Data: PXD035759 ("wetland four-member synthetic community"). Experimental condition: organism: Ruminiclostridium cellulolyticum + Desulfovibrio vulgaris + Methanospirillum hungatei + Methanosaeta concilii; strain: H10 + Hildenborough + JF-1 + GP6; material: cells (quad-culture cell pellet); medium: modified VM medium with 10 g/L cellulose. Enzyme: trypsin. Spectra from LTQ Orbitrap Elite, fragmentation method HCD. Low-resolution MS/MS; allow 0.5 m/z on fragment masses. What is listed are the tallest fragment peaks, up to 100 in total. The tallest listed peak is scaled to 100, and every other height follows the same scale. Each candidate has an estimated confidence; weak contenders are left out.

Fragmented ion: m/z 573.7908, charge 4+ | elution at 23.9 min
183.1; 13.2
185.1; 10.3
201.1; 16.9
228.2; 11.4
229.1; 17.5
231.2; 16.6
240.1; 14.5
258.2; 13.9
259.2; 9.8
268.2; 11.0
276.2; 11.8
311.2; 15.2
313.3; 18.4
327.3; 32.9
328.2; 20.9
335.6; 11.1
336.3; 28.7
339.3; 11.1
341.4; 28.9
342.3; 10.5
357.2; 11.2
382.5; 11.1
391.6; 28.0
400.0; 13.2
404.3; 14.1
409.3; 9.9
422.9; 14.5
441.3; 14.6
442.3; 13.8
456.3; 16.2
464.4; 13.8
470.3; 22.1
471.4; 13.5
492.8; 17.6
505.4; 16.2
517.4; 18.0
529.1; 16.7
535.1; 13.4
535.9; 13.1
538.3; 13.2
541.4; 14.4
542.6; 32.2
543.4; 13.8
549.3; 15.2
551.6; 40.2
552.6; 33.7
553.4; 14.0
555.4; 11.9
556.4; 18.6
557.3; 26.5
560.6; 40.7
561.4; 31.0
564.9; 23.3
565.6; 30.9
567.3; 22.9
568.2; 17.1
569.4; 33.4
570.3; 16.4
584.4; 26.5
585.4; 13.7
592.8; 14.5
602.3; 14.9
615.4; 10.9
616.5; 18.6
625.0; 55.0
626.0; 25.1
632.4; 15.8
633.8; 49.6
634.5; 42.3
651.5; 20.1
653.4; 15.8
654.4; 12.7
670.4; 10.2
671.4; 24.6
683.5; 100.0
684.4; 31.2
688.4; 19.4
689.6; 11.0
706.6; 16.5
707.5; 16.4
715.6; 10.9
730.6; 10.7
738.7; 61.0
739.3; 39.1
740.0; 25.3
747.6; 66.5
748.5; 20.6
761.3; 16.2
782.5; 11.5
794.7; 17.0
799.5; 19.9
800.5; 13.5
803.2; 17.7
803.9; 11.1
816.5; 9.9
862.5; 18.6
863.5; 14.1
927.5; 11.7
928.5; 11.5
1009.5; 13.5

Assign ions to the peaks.
b2 228.2
y2 276.2
a3 313.3
b3 341.4
y3 404.3
b8 2+ 464.4
b4 470.3
y4 517.4
b5 584.4
b5 iso1 585.4
y5 632.4
y10 2+ 633.8
b6-H2O 653.4
b6 671.4
y11 2+ 683.5
y12 2+ 747.6
y6 761.3
b7 799.5
y7 862.5
b8 927.5
y8 1009.5

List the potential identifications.
KVIENSQQVEQM[Oxidation]TEDLKEK
How sure: 99%
Other candidates: nothing close

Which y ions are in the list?
y2, y3, y4, y5, y6, y7, y8, y10, y11 and y12.